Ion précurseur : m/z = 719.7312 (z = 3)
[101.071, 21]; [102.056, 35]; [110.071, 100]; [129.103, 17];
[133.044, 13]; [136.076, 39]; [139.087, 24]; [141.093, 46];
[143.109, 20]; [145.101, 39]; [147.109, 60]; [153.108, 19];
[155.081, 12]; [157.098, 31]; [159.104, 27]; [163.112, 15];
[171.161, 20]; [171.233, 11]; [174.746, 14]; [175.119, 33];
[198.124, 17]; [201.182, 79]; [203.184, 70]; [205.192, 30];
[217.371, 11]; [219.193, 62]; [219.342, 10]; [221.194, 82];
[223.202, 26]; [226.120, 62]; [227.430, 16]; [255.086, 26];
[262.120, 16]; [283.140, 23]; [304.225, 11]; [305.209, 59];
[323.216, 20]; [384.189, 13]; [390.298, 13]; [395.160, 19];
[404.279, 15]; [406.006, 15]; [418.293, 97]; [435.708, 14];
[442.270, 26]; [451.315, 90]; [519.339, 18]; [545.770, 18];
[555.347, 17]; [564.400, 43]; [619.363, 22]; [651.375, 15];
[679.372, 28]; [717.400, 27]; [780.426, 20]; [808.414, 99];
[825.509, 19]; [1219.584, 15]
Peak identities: 101.071 immonium Q | 102.056 immonium E | 283.140 internal PQG | 305.209 cleaved tag | 390.298 a1 | 418.293 b1 | 451.315 y1 | 519.339 b2 | 564.400 y2 | 651.375 a3 | 679.372 b3 | 808.414 b4 | 825.509 y4 | 1219.584 b8
Interpretation: [iTRAQ8plex]-ITC[Carbamidomethyl]EPQGEINFLK[iTRAQ8plex]
ID confidence: 99%
Not ruled out: none
Chemical formula: C82[13C]14H157N23[15N]2O28S
Monoisotopic mass: 2156.1761 Da
Mass error: -2.0 ppm
Matched intensity: 31%
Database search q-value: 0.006
Residues the ladder does not order: P5-E8, N10-F11

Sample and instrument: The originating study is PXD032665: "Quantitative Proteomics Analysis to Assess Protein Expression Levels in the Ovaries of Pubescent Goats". Origin (species): Capra hircus. Recorded for this sample: strain: Anhui white goat; material: ovary; itraq mix: prepubertal and pubertal ovaries. Proteins were subjected to digestion with trypsin. Analysis was carried out on Q Exactive HF.